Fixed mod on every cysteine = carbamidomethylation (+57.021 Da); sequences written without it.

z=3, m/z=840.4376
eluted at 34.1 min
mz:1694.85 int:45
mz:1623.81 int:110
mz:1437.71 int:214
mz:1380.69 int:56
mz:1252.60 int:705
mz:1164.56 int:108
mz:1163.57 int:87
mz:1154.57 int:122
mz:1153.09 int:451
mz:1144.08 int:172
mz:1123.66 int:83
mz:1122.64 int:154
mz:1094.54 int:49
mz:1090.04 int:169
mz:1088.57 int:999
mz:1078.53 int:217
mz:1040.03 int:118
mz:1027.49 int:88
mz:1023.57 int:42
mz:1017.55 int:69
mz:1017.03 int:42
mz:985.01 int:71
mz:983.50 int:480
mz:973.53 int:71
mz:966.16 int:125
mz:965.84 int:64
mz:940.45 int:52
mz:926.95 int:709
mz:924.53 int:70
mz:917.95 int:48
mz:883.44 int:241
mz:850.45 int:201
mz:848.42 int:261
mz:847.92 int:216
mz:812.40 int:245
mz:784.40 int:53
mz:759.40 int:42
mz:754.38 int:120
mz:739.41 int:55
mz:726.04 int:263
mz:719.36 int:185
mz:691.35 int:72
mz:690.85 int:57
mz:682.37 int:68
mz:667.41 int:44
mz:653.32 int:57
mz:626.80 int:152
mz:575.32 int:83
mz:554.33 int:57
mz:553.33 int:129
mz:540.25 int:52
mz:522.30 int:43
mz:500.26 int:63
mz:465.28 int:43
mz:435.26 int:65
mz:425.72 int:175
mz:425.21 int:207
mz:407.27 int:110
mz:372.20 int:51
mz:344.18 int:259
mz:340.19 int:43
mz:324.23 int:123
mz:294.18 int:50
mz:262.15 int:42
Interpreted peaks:
425.21  y3
540.25  y4
653.32  y5
754.38  y6
940.45  y7
1027.49  y8
1252.60  y10
626.80  y10^2
1380.69  y11
690.85  y11^2
1437.71  y12
719.36  y12^2
1623.81  y13
812.40  y13^2
1694.85  y14
847.92  y14^2
883.44  y15^2
926.95  y16^2
983.50  y17^2
1040.03  y18^2
1088.57  y19^2
726.04  y19^3
1153.09  y20^2
344.18  b3
554.33  b5
667.41  b6
917.95  y16-H2O^2
1144.08  y20-H2O^2
1164.56  b21-NH3^2
324.23  internal PII
372.20  internal WGK
553.33  internal PIISAA
691.35  y11^2 iso1
848.42  y14^2 iso1
Leading candidate: TIEPIISAAWGKPQSWTLDSYR
Probability: 0.99
Modified residues: none
Formula: C116H175N29O34
Monoisotopic mass: 2518.2856 Da
Cleavages seen: 17 of 21
Protein: NADH-quinone oxidoreductase subunit F (MXAN_1085, Q1DDC8)
Residues: 7-28
Precursor neutral mass: 2518.291 Da
Residues the ladder does not order: T1-I2, P13-Q14, S20-R22

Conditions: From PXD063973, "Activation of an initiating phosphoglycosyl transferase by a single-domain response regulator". The material is from Myxococcus xanthus DK 1622. The digesting enzyme was trypsin. Mass spectrometer: Orbitrap Exploris 480. Fragmentation method: HCD.